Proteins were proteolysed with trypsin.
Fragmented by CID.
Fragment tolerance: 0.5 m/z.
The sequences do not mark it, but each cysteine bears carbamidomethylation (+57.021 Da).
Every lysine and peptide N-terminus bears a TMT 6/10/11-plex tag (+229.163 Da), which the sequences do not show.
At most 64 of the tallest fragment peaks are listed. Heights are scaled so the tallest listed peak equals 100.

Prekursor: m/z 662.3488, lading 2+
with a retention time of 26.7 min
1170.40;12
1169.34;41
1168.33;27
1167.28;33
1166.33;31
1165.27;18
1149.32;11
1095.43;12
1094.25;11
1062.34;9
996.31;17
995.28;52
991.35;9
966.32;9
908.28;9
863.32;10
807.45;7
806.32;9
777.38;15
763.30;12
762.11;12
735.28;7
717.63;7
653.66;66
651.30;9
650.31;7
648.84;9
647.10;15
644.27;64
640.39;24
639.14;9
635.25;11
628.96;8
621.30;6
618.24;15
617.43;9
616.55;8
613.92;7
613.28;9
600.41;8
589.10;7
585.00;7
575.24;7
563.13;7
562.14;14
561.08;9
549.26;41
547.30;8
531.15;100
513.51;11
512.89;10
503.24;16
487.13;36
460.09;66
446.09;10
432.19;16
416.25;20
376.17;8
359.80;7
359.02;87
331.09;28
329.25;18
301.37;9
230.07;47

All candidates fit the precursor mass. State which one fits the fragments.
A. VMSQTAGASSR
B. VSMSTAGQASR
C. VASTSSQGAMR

Answer: B

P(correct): 99%
Annotated peaks: y(6) at 589.10, y(8) +ST at 777.38, y(9) +M at 908.28, y(10) +S at 995.28, b(1) +V at 329.25, b(2) +S at 416.25, b(3) +M at 547.30, b(5) +ST at 735.28, b(6) +A at 806.32, b(7) +G at 863.32, b(8) +Q at 991.35, b(9) +A at 1062.34, b(4)-H2O at 616.55, a(1) at 301.37, precursor-H2O(2+) at 653.66, y(10) isotope at 996.31